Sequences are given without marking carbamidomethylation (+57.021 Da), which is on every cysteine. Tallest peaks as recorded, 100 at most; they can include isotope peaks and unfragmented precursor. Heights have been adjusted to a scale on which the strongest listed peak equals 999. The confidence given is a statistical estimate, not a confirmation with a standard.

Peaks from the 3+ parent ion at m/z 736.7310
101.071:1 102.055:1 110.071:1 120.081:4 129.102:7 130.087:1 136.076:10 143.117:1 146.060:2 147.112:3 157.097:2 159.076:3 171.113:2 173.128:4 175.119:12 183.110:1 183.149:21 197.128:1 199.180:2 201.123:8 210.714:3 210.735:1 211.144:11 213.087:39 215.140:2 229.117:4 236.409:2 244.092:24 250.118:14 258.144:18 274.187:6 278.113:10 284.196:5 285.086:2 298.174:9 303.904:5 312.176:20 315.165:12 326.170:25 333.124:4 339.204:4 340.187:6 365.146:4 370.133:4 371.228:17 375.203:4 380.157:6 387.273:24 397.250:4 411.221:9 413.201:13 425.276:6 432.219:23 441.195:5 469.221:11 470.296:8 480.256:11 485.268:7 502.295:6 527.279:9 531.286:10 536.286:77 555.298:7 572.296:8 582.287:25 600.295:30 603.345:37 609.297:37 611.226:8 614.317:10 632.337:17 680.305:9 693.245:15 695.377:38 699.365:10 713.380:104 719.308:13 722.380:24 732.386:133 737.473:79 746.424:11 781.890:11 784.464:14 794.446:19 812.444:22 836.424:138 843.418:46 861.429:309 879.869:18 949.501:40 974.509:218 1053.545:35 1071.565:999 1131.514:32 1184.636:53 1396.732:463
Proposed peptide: DAGVSGLLVPDIPLEETDIVR 99%
Modifications: none | Formula: C97H162N24O34 | Explained intensity: 78% | Cleavages seen: 13 of 20 | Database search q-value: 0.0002 | From protein: tryptophan synthase (A6XGU3) | Measured neutral mass: 2207.171 Da | Residues whose order the peaks leave open: D1-G3, V4-L7, P10-I12
Peak identities:
y(1): 175.119
y(2): 274.187
y(3): 387.273
y(4): 502.295
y(5): 603.345
y(6): 732.386
y(7): 861.429
y(8): 974.509
y(9): 1071.565
y(9)++: 536.286
y(12): 1396.732
b(3): 244.092
b(7): 600.295
b(8): 713.380
b(9): 812.444
y(4)-NH3: 485.268
y(7)-H2O: 843.418
y(9)-H2O: 1053.545
y(9)-H2O++: 527.279
b(7)-H2O: 582.287
b(8)-H2O: 695.377
b(9)-H2O: 794.446
a(2): 159.076
int GV-CO: 129.102
int GL-CO: 143.117
int GV: 157.097
int GL: 171.113
int IP-CO: 183.149
int VP: 197.128
int DI-CO: 201.123
int IP: 211.144
int PD: 213.087
int DI: 229.117
int SGL: 258.144
int GLL: 284.196
int AGVS: 315.165
int PDI: 326.170
int PLE: 340.187
int SGLL: 371.228
imm(E): 102.055

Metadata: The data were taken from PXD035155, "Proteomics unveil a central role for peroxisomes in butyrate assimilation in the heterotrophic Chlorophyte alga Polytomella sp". organism=Polytomella sp. SAG 198.80. Enzymatic digestion was performed using trypsin. For these measurements the instrument was Q Exactive HF.